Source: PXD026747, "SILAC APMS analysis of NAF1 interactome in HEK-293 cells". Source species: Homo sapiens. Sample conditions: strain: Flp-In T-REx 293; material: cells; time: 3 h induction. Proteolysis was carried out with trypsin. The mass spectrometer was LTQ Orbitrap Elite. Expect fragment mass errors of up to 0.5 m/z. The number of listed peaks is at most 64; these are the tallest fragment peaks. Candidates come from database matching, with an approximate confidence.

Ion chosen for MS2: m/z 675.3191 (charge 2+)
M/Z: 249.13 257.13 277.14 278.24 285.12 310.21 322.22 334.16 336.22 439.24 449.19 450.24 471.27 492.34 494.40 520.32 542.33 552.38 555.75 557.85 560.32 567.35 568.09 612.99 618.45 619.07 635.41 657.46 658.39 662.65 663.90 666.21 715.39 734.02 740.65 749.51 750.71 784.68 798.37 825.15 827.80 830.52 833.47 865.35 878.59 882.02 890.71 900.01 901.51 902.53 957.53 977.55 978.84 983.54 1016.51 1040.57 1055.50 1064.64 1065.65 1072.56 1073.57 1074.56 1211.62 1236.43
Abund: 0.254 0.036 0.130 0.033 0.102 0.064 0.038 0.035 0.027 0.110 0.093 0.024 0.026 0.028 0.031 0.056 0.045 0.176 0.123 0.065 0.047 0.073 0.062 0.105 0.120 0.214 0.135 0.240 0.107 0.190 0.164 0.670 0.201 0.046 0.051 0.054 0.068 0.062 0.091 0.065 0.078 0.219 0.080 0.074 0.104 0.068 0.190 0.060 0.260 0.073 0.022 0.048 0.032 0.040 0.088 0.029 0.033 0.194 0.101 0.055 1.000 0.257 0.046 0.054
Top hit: LYGDADYLEER(+6.02)
Assignment confidence: secure, 99%
PTMs: a heavy SILAC label on R11; Molecular formula: C53[13C]6H86N14O22; Precursor mass error: -0.4 ppm; Explained intensity: 57%; Source protein: CTP synthase 1 (CTPS1, P17812); Location: 467-477; Residues the ladder does not order: E10-R11
Annotated peaks: 249.13 a2, 277.14 b2, 310.21 y2, 334.16 b3, 439.24 y3, 449.19 b4, 450.24 b4 iso1, 492.34 a5, 520.32 b5, 552.38 y4, 619.07 y10^2, 635.41 b6, 666.21 precursor-H2O^2, 715.39 y5, 798.37 b7, 830.52 y6, 901.51 y7, 902.53 y7 iso1, 1016.51 y8, 1040.57 b9, 1055.50 y9-H2O, 1073.57 y9, 1074.56 y9 iso1